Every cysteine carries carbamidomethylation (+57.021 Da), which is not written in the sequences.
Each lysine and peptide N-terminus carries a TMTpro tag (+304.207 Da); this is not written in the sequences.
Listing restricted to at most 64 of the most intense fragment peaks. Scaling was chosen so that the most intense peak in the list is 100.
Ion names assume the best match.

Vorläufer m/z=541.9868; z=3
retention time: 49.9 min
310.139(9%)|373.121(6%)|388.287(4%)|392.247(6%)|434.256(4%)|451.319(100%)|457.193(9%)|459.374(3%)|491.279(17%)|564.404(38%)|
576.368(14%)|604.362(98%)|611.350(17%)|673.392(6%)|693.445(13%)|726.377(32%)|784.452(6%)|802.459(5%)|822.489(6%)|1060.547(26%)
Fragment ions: 451.319: y_1+, 564.404: y_2+, 693.445: y_3+, 822.489: y_4+, 434.256: b_1+, 491.279: b_2+, 604.362: b_3+, 802.459: b_5+, 1060.547: b_7+, 784.452: b_5-H2O+, 576.368: a_3+, 457.193: PTEE internal
Ranking:
1) EGLPTEEIK (99%)
Modified residues: only the fixed ones; Formula: C60[13C]14H124N12[15N]4O23; Monoisotopic mass: 1622.9376 Da; Mass error: +0.6 ppm; Cleavages seen: 7 of 8; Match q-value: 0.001; Species: Homo sapiens; Measured neutral mass: 1622.939 Da; Residues whose order the peaks leave open: P4-T5

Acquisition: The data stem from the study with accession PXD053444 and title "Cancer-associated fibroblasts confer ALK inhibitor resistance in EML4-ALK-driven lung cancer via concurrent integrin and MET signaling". The sample is from Homo sapiens. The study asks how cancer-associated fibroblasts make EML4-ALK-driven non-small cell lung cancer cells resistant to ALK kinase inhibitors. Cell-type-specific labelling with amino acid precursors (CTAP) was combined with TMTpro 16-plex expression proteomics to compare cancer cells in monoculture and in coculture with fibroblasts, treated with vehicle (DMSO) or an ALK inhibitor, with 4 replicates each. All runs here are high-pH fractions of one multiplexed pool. Experimental condition: run type: fraction series; extract: whole proteome (no phospho-enrichment); tmt channels: vehicle (DMSO) or ALK inhibitor (AL1), monoculture or coculture with fibroblasts, 4 replicates each; fraction: 08. Digestion of the proteins employed trypsin. For these measurements the instrument was Q Exactive.